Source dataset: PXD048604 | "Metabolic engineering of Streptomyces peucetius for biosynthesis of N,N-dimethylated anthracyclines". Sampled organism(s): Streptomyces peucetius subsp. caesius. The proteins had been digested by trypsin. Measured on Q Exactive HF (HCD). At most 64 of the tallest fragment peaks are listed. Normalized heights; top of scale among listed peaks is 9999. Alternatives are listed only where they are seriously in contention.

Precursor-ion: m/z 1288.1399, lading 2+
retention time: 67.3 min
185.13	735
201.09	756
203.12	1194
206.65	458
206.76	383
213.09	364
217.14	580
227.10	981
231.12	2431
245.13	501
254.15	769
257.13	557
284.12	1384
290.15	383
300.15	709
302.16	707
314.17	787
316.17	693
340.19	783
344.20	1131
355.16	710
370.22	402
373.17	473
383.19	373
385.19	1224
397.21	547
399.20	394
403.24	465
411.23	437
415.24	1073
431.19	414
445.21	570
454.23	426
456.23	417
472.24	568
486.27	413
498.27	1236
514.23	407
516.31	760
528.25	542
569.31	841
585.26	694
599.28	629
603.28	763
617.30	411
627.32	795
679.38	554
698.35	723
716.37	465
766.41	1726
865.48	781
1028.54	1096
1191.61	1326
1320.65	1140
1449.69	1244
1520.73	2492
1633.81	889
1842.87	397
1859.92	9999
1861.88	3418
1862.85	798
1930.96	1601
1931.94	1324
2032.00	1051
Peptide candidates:
1. VMIAETAPEIAEEYYVSYLLDR, probability 99%
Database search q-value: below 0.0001
Measured neutral mass: 2574.265 Da
Residues the ladder does not order: V1-M2, P8-E9, D21-R22
Fragment annotation: 1859.92 -> y15, 1520.73 -> y12, 231.12 -> b2, 766.41 -> y6, 1930.96 -> y16, 1191.61 -> y9, 1449.69 -> y11, 203.12 -> a2, 1320.65 -> y10, 344.20 -> b3, 1028.54 -> y8, 415.24 -> b4, 2032.00 -> y17, 227.10 -> PE internal, 1633.81 -> y13, 627.32 -> b6-H2O, 314.17 -> IAE internal, 340.19 -> PEI internal, 865.48 -> y7, 516.31 -> y4, 201.09 -> AE internal, 185.13 -> IA internal, 698.35 -> b7-H2O, 316.17 -> MIA internal, 217.14 -> MI-CO internal, 445.21 -> MIAE internal, 679.38 -> y5, 245.13 -> MI internal, 373.17 -> AETA internal, 716.37 -> b7, 411.23 -> APEI internal, 1842.87 -> y15-NH3, 290.15 -> y2